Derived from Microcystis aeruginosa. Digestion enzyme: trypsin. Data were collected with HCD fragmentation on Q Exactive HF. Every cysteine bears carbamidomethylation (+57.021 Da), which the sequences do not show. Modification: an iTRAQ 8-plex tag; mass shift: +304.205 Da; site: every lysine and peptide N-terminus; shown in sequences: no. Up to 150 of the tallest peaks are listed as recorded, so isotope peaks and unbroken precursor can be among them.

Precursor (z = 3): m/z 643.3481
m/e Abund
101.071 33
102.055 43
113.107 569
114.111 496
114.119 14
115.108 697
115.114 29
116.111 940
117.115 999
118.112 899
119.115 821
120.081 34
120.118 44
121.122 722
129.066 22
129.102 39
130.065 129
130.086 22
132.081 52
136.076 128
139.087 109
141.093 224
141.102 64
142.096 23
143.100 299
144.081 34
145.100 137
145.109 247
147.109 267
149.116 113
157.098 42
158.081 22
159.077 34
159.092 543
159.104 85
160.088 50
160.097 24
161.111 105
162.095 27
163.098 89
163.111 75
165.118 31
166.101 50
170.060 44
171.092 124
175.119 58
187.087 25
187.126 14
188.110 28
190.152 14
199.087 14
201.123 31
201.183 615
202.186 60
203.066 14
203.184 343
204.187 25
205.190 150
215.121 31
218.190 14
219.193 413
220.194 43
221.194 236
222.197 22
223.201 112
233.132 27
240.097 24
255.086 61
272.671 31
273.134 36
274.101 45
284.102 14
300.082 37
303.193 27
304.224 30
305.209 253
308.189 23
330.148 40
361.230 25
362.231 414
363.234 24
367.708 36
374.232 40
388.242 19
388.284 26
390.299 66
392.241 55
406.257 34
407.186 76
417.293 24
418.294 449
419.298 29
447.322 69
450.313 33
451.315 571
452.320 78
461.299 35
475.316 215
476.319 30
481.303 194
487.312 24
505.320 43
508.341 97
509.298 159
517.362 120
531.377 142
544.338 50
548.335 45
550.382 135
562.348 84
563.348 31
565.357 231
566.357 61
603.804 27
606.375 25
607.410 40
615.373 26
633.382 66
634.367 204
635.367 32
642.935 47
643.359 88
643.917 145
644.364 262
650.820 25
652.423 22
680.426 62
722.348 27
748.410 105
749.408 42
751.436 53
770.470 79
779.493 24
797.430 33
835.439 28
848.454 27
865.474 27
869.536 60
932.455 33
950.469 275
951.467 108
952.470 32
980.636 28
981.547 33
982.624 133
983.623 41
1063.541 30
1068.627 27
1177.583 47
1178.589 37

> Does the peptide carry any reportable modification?
No modifications to list.

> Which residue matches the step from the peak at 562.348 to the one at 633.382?
The spacing comes out at 71.034. That corresponds to alanine (A), residue mass 71.037.

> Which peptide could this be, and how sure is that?
- GISADSDLNWNK: 99%

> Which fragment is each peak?
113.107 [reporter ion], 114.111 [reporter ion], 114.119 [reporter ion], 115.108 [reporter ion], 115.114 [reporter ion], 116.111 [reporter ion], 117.115 [reporter ion], 118.112 [reporter ion], 119.115 [reporter ion], 120.118 [reporter ion], 121.122 [reporter ion], 159.092 [W immonium], 160.097 [W immonium 13C], 274.101 [internal SAD], 305.209 [cleaved tag], 362.231 [b1+], 363.234 [b1+ 13C], 367.708 [y3-NH3++], 447.322 [a2+], 451.315 [y1+], 452.320 [y1+ 13C], 475.316 [b2+], 476.319 [b2+ 13C], 544.338 [b3-H2O+], 548.335 [y2-NH3+], 562.348 [b3+], 563.348 [b3+ 13C], 565.357 [y2+], 566.357 [y2+ 13C], 615.373 [b4-H2O+], 633.382 [b4+], 748.410 [b5+], 749.408 [b5+ 13C], 751.436 [y3+], 835.439 [b6+], 848.454 [y4-NH3+], 865.474 [y4+], 932.455 [b7-H2O+], 950.469 [b7+], 951.467 [b7+ 13C], 952.470 [b7+ 13C2], 1063.541 [b8+], 1177.583 [b9+], 1178.589 [b9+ 13C]

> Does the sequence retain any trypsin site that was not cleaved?
Missed cleavages: none.

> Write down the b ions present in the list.
b1, b2, b3, b4, b5, b6, b7, b8 and b9.

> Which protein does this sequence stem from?
Light-independent protochlorophyllide reductase subunit B (chlB, B0JGE2), residues 450 to 461.